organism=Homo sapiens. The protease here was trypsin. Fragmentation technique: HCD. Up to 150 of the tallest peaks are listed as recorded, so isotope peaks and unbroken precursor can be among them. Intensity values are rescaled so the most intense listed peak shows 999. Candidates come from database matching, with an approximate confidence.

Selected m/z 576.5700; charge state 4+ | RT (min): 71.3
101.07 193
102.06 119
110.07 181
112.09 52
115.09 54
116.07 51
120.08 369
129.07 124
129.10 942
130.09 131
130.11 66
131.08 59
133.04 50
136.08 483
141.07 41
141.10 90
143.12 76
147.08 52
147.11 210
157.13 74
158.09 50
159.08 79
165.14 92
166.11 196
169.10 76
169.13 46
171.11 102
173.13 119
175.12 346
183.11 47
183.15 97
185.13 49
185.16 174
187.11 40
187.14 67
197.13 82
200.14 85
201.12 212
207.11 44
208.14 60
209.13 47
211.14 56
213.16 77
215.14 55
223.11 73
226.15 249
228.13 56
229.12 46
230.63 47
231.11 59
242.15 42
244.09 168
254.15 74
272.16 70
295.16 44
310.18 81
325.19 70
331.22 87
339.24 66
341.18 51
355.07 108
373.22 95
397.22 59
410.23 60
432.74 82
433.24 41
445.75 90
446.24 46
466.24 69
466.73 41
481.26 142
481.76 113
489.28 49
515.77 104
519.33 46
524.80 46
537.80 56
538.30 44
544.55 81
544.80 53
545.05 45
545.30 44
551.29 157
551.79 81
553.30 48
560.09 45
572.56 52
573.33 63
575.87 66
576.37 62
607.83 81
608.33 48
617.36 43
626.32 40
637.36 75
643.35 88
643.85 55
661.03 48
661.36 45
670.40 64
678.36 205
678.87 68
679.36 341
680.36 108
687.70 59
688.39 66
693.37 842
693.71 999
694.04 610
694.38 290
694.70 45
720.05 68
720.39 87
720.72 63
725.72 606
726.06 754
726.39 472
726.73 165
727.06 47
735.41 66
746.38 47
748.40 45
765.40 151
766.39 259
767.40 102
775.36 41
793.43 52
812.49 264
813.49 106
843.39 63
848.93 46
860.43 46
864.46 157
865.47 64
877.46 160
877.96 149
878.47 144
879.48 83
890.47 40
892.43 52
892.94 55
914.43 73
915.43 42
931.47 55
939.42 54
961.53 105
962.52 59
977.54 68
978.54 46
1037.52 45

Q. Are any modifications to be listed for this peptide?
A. No, none to report.

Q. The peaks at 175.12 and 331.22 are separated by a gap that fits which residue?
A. They sit 156.10 apart, and that matches arginine (R) (residue mass 156.10).

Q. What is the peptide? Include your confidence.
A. KPPARPSAAAAAIAVAAAEEERR
Conf.: near certain, 99%

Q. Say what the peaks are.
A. 693.71 y21+++ isotope, 693.37 y21+++, 726.06 y22+++ isotope, 694.04 y21+++ 2nd isotope, 725.72 y22+++, 726.39 y22+++ 2nd isotope, 175.12 y1, 694.38 y21+++ 3rd isotope, 226.15 b2, 166.11 y2++, 726.73 y22+++ 3rd isotope, 877.46 y18++, 551.29 y10++, 877.96 y18++ isotope, 878.47 y18++ 2nd isotope, 102.06 imm(E), 515.77 y9++, 643.35 y12++, 331.22 y2, 551.79 y10++ isotope, 544.55 y22++++, 607.83 y11++, 914.43 y8-NH3, 466.24 y8++, 678.87 y13++, 843.39 y7-NH3, 208.14 b2-H2O, 931.47 y8, 643.85 y12++ isotope, 544.80 y22++++ isotope, 112.09 imm(R-NH3), 158.09 y1-NH3, 661.03 y20+++, 608.33 y11++ isotope, 230.63 y3++, 209.13 b2-NH3, 860.43 y7, 661.36 y20+++ isotope, 545.05 y22++++ 2nd isotope, 295.16 y4++, 545.30 y22++++ 3rd isotope, 915.43 y8-NH3 isotope, 242.15 internal AVA